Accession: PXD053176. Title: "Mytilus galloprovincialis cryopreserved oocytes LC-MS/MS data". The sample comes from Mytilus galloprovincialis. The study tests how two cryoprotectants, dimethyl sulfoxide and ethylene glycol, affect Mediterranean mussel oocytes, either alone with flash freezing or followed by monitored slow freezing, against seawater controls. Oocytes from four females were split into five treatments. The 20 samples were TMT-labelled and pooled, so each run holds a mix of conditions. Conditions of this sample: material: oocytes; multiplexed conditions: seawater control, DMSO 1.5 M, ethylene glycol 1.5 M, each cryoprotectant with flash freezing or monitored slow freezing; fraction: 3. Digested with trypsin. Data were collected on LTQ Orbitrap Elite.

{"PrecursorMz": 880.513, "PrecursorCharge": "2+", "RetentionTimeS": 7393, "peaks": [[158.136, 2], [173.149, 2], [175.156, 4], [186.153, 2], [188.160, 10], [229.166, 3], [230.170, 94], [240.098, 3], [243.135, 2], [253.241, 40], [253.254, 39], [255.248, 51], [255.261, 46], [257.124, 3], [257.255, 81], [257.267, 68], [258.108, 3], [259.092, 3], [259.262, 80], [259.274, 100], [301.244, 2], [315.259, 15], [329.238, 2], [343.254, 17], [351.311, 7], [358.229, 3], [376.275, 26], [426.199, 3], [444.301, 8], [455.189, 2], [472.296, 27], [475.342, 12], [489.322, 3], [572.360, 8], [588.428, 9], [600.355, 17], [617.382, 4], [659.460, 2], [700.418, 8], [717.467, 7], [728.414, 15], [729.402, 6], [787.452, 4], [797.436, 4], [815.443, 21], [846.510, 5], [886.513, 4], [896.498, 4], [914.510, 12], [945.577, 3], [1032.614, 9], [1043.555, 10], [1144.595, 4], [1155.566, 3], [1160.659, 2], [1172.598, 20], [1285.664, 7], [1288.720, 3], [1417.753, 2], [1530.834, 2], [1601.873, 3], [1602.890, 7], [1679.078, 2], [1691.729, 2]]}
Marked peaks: y(1) = 376.275; y(2) = 475.342; y(3) = 588.428; y(4) = 717.467; y(5) = 846.510; y(6) = 945.577; y(7) = 1032.614; y(8) = 1160.659; y(9) = 1288.720; y(10) = 1417.753; b(1) = 343.254; b(2) = 472.296; b(3) = 600.355; b(4) = 728.414; b(5) = 815.443; b(6) = 914.510; b(7) = 1043.555; b(8) = 1172.598; b(9) = 1285.664; b(5)-H2O = 797.436; b(6)-H2O = 896.498; b(8)-NH3 = 1155.566; a(1) = 315.259; a(2) = 444.301; a(3) = 572.360; a(4) = 700.418; a(5) = 787.452; a(6) = 886.513; a(8) = 1144.595; whole tag = 230.170
Match: (tmt)-LEQQSVEELVK(tmt)
Confidence: 99%
PTMs: a TMT 6/10/11-plex tag on the N-terminus and a TMT 6/10/11-plex tag on K11
Elemental formula: C72[13C]8H136N16[15N]2O25
Theoretical neutral mass: 1759.0133 Da
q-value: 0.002
Protein match: Vitellogenin (MGAL_10B083961, A0A8B6F3S5)
Organism: Mytilus galloprovincialis
Specificity: one end was not made by the enzyme